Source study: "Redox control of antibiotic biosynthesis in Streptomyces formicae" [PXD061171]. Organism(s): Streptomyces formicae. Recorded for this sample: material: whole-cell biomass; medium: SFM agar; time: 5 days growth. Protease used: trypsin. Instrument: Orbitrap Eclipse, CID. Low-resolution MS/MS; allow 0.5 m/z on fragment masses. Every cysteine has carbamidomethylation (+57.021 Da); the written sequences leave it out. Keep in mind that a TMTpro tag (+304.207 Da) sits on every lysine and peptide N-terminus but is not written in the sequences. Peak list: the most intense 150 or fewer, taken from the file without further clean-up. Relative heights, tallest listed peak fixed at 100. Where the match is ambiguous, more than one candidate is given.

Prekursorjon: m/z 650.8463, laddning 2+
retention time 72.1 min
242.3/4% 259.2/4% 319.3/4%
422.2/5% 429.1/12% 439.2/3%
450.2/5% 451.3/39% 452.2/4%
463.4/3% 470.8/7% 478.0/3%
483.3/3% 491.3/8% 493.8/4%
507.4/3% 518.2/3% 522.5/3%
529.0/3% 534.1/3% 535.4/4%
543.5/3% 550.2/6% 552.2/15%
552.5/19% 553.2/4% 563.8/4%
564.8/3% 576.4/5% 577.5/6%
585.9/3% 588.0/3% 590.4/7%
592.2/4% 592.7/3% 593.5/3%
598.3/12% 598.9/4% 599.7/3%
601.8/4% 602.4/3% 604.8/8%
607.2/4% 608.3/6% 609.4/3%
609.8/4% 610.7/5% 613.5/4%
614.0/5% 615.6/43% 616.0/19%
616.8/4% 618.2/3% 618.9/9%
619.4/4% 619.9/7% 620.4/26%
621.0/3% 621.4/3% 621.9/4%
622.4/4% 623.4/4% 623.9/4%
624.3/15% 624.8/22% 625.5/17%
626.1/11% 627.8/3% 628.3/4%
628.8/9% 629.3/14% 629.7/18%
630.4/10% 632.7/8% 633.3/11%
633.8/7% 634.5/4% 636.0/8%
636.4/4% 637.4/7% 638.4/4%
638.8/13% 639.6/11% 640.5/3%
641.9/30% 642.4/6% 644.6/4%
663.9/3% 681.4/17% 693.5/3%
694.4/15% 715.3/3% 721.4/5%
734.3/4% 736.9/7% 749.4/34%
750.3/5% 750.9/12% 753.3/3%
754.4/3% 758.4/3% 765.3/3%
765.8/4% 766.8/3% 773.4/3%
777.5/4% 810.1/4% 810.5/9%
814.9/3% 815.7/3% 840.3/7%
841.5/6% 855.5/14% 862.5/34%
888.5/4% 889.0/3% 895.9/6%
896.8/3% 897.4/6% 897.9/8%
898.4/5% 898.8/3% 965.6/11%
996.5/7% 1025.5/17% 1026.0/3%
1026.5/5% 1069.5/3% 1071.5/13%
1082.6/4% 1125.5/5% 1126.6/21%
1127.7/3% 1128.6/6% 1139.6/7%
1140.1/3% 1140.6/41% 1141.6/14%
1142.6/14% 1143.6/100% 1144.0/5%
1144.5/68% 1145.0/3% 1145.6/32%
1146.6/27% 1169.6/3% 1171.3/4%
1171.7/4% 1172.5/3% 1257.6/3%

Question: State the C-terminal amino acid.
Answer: R, that is, arginine.

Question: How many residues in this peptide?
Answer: Number of residues: 7.

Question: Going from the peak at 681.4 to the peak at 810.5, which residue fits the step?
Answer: The distance between the peaks is 129.1, which fits the residue mass of glutamate (E), 129.0.

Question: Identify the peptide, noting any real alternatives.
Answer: WEELYTR [0.99]

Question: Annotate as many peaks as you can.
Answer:
- 439.2: y3
- 681.4: y5
- 810.5: y6
- 491.3: b1
- 620.4: b2
- 749.4: b3
- 862.5: b4
- 1025.5: b5
- 1126.6: b6
- 259.2: y2-NH3
- 422.2: y3-NH3
- 535.4: y4-NH3
- 602.4: b2-H2O
- 463.4: a1
- 721.4: a3
- 641.9: parent-H2O^2
- 750.3: b3 isotope
- 1127.7: b6 isotope

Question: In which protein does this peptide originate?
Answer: Glycosyltransferase (KY5_3146, A0A291Q9Q5), residues 380 to 386.